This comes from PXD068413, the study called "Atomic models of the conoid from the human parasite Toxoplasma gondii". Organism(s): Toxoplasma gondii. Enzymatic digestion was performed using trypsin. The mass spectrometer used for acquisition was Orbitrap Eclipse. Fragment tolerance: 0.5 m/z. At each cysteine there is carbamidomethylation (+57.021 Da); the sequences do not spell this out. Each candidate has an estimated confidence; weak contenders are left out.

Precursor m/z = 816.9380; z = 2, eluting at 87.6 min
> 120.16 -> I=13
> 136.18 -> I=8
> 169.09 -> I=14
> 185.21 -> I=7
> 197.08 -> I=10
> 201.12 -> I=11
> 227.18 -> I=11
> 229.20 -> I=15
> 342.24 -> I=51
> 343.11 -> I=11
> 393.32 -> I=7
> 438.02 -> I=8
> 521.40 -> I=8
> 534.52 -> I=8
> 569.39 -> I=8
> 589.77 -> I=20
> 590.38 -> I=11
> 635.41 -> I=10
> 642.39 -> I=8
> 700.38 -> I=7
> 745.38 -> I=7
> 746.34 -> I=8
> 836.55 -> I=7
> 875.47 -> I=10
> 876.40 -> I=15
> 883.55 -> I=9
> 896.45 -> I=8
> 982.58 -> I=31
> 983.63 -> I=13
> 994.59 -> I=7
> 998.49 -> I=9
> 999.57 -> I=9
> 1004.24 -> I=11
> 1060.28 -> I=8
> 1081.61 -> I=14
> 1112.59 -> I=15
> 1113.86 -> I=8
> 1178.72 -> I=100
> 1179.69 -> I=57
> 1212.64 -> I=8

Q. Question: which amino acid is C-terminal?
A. Arginine, written R.

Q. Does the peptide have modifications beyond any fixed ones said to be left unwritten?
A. No modifications to list.

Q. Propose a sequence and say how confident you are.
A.
  LDLLPVSEMTPVYR: high, 99%

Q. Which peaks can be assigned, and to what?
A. 1178.72 is y10; 1179.69 is y10 isotope; 342.24 is b3; 982.58 is y8; 589.77 is y10++; 229.20 is b2; 1081.61 is y9; 983.63 is y8 isotope; 201.12 is a2; 635.41 is y5; 998.49 is b9; 136.18 is imm. Y